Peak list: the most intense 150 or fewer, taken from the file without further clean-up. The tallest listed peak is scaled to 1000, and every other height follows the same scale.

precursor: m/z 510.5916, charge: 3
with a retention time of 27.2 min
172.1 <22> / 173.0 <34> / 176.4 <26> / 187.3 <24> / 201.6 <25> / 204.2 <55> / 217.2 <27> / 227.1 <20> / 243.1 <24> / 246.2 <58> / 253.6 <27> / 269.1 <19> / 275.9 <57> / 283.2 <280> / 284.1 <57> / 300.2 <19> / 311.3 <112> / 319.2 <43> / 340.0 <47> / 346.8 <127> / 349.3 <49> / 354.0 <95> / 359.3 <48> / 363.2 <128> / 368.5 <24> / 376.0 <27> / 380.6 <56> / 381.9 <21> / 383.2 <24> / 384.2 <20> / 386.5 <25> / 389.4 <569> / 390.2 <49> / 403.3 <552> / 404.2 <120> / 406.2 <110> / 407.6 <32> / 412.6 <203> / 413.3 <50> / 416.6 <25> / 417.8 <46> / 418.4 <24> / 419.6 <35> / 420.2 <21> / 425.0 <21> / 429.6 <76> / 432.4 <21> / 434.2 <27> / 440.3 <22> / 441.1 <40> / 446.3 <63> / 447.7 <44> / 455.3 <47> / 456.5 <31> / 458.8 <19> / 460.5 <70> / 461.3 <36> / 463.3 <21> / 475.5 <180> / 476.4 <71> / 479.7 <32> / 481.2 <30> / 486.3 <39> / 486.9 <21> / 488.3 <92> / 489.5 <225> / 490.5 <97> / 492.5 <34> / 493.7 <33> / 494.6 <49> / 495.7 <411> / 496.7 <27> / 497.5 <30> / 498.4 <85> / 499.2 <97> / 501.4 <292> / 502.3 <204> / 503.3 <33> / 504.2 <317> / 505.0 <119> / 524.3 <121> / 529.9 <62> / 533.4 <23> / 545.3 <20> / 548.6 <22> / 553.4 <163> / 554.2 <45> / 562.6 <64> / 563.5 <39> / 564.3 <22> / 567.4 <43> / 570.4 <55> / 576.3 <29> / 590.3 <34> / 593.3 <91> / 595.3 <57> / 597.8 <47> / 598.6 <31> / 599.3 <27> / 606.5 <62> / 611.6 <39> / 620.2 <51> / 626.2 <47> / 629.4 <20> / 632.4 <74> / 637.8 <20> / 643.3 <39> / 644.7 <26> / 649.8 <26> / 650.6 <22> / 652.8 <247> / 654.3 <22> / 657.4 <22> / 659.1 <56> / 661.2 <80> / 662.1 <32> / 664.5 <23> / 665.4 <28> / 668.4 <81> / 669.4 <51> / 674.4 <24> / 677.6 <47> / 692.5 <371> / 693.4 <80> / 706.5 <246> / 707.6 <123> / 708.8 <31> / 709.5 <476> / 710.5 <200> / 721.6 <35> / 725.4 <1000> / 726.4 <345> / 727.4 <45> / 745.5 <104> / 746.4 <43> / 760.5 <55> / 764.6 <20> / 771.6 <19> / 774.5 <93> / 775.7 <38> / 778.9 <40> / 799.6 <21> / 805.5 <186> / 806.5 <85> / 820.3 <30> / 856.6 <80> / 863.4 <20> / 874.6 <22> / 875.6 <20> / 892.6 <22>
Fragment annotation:
| m/z | ion |
|---|---|
| 204.2 | y2 |
| 319.2 | y3 |
| 406.2 | y4 |
| 553.4 | y5 |
| 668.4 | y6 |
| 725.4 | y7 |
| 363.2 | y7(2+) |
| 412.6 | y8(2+) |
| 652.8 | y13(2+) |
| 227.1 | b2 |
| 593.3 | b6 |
| 706.5 | b7 |
| 354.0 | b7(2+) |
| 805.5 | b8 |
| 403.3 | b8(2+) |
| 489.5 | b10(2+) |
| 692.5 | b14(2+) |
| 554.2 | y5+i |
| 707.6 | b7+i |
| 726.4 | y7+i |
| 806.5 | b8+i |
Candidate peptides: {"LIGHGDIVGDFSDGK": 0.99}
Mods: none
Formula: C67H104N18O23
Monoisotopic mass: 1528.7522 Da
Intensity explained: 35%
Protein match: Gamma-glutamyl phosphate reductase (proA, A0ABT5UT19)
Residues: 405-419
Observed mass: 1528.753 Da
Order taken from the database: G3-D6

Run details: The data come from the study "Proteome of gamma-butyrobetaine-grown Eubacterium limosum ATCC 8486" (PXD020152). Biological source: Eubacterium limosum. The sample: strain: ATCC 8486; genome: CP019962.1; material: cells; treatment: gamma-butyrobetaine as growth substrate; dose: 50 mM; medium: defined anaerobic low salt medium. The proteins had been digested by trypsin. The instrument in this experiment was Orbitrap Fusion. MS2 resolution: low (0.5 m/z tolerance).